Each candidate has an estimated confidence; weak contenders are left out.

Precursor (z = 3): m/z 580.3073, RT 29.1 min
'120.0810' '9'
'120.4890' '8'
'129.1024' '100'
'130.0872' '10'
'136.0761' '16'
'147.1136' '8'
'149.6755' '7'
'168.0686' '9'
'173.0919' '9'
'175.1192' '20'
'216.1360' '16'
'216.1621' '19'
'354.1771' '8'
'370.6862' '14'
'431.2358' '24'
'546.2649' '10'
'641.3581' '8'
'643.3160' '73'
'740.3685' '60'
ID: SKIQDKEGIPPDQQR
Match confidence: fairly confident
Mass error: -0.5 ppm
Precursor neutral mass: 1737.900 Da
Assignments: y1+ at 175.1192; y3+ at 431.2358; y4+ at 546.2649; y5+ at 643.3160; y6+ at 740.3685; y6++ at 370.6862; b2+ at 216.1360

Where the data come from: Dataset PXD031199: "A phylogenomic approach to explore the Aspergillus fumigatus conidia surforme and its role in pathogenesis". enzyme=trypsin. Run on Q Exactive HF.